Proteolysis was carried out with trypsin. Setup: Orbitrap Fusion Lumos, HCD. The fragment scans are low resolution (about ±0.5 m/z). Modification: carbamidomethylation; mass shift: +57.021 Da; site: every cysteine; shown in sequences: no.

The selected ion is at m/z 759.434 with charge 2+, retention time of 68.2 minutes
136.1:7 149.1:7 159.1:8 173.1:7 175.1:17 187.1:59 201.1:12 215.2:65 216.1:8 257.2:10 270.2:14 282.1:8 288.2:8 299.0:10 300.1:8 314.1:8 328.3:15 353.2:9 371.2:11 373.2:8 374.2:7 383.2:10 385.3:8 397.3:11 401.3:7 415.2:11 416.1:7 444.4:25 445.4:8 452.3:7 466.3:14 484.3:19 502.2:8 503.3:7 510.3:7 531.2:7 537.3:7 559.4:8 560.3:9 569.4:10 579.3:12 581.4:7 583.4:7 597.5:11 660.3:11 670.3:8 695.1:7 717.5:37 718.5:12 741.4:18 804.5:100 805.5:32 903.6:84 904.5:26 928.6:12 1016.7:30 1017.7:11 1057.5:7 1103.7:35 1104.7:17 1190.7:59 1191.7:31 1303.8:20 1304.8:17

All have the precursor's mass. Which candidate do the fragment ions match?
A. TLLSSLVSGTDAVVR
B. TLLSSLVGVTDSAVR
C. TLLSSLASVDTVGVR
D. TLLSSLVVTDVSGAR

Answer: A

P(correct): 99%
Annotated peaks: {"y1": 175.1, "a2": 187.1, "b2": 215.2, "y2-NH3": 257.2, "b3": 328.3, "y3": 373.2, "b4-H2O": 397.3, "y4": 444.4, "y4 13C": 445.4, "y9^2": 452.3, "b5-H2O": 484.3, "b5": 502.2, "y5": 559.4, "b6-H2O": 597.5, "y6": 660.3, "y7": 717.5, "y7 13C": 718.5, "y8": 804.5, "y8 13C": 805.5, "y9": 903.6, "y9 13C": 904.5, "y10": 1016.7, "y10 13C": 1017.7, "y11": 1103.7, "y11 13C": 1104.7, "y12": 1190.7, "y12 13C": 1191.7, "y13": 1303.8, "y13 13C": 1304.8}